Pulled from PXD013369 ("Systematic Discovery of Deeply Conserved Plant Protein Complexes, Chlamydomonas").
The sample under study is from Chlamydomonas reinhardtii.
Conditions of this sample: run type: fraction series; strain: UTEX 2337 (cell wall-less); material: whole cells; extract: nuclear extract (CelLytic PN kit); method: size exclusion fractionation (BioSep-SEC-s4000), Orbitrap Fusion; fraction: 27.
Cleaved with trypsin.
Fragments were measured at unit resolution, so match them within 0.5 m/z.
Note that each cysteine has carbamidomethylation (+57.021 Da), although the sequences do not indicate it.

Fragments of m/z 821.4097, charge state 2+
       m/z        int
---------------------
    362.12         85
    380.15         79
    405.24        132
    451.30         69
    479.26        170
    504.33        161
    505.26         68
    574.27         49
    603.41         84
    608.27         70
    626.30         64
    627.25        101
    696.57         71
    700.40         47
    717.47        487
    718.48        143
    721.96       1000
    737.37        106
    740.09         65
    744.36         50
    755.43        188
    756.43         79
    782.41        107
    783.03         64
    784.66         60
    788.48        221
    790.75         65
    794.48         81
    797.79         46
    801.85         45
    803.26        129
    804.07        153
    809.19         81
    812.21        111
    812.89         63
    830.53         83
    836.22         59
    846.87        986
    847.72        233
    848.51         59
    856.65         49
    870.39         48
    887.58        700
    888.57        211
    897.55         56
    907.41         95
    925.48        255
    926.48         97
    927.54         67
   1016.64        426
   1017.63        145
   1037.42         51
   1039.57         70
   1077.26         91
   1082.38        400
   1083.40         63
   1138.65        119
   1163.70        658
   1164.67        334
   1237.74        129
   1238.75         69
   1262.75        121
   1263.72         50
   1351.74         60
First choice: YSEVFEGINVVNGSK (99%)
Mods: none
Elemental formula: C73H112N18O25
Error: +0.1 ppm
Intensity explained: 57%
Source protein: non-specific serine/threonine protein kinase (CHLRE_14g619166v5, A0A2K3CXV1)
Protein positions: 60-74
Taxon: Chlamydomonas reinhardtii
Fragment assignments:
* 405.24 = y4
* 504.33 = y5
* 603.41 = y6
* 717.47 = y7
* 830.53 = y8
* 887.58 = y9
* 1016.64 = y10
* 1163.70 = y11
* 1262.75 = y12
* 696.57 = y13^2+
* 740.09 = y14^2+
* 380.15 = b3
* 479.26 = b4
* 626.30 = b5
* 755.43 = b6
* 925.48 = b8
* 1039.57 = b9
* 1138.65 = b10
* 1237.74 = b11
* 1351.74 = b12
* 700.40 = y7-NH3
* 362.12 = b3-H2O
* 608.27 = b5-H2O
* 737.37 = b6-H2O
* 794.48 = b7-H2O
* 907.41 = b8-H2O
* 451.30 = a4
* 897.55 = a8
* 505.26 = y5 isotope
* 718.48 = y7 isotope
* 756.43 = b6 isotope
* 888.57 = y9 isotope
* 926.48 = b8 isotope
* 1017.63 = y10 isotope
* 1164.67 = y11 isotope
* 1238.75 = b11 isotope
* 1263.72 = y12 isotope